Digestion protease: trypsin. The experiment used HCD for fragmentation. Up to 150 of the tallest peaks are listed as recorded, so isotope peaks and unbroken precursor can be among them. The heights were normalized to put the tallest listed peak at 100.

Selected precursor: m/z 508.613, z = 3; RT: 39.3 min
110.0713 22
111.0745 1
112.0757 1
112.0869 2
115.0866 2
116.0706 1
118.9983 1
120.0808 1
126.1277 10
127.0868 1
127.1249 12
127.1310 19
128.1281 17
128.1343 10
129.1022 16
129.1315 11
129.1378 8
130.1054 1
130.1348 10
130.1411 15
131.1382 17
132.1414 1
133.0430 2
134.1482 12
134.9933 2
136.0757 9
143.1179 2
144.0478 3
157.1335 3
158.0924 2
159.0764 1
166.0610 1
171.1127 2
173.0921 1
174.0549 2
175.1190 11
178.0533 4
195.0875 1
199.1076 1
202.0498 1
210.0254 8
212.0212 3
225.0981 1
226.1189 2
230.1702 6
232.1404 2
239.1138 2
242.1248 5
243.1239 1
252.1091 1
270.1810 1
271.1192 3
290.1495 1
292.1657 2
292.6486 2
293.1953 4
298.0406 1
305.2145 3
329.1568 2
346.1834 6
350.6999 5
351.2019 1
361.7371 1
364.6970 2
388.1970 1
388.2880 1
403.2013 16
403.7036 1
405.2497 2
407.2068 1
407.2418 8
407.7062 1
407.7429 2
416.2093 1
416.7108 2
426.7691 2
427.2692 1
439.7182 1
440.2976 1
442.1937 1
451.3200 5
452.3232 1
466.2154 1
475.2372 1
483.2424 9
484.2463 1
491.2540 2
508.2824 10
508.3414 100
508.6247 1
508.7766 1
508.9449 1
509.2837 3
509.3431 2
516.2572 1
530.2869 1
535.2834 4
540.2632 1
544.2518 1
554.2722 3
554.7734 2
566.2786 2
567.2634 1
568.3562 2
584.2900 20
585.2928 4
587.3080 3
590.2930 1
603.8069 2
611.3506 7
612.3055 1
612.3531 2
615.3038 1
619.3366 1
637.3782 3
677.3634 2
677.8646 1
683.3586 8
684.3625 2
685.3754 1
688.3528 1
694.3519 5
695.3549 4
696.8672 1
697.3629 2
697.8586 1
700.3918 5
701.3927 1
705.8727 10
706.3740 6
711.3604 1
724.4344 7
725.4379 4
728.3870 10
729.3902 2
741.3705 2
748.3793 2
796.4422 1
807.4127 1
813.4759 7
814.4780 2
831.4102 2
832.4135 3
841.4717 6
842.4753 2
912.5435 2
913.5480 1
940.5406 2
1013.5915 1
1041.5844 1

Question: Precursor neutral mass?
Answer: 1522.817 Da, calculated as (m/z − 1.00728) × 3.

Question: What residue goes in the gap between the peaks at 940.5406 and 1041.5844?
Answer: Gap: 101.0438 | Match: threonine (T) | Residue mass: 101.0477

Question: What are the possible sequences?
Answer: LGLRQC(+57.02)LVTHNGR
Chance of being right: 0.99
Close rivals: none close

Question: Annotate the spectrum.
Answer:
175.1190 → y1
232.1404 → y2
346.1834 → y3
483.2424 → y4
242.1248 → y4^2
584.2900 → y5
292.6486 → y5^2
683.3586 → y6
796.4422 → y7
677.3634 → y11^2
705.8727 → y12^2
171.1127 → b2
440.2976 → b4
568.3562 → b5
728.3870 → b6
364.6970 → b6^2
841.4717 → b7
940.5406 → b8
1041.5844 → b9
158.0924 → y1-NH3
329.1568 → y3-NH3
466.2154 → y4-NH3
566.2786 → y5-H2O
567.2634 → y5-NH3
612.3055 → y10-NH3^2
696.8672 → y12-H2O^2
697.3629 → y12-NH3^2
711.3604 → b6-NH3
143.1179 → a2
700.3918 → a6
813.4759 → a7
912.5435 → a8
1013.5915 → a9
110.0713 → imm H
112.0869 → imm R-NH3
133.0430 → imm C(cam)
111.0745 → imm H isotope
484.2463 → y4 isotope
585.2928 → y5 isotope
677.8646 → y11^2 isotope
684.3625 → y6 isotope
697.8586 → y12-NH3^2 isotope
701.3927 → a6 isotope
706.3740 → y12^2 isotope
729.3902 → b6 isotope
814.4780 → a7 isotope
842.4753 → b7 isotope
913.5480 → a8 isotope

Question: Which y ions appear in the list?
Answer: y1, y2, y3, y4, y5, y6, y7, y11 and y12.

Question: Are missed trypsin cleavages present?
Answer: 1: after R4.

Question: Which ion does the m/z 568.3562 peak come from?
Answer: For m/z 568.3562, the assignment is b5: the first 5 residues (LGLRQ), charge 1+.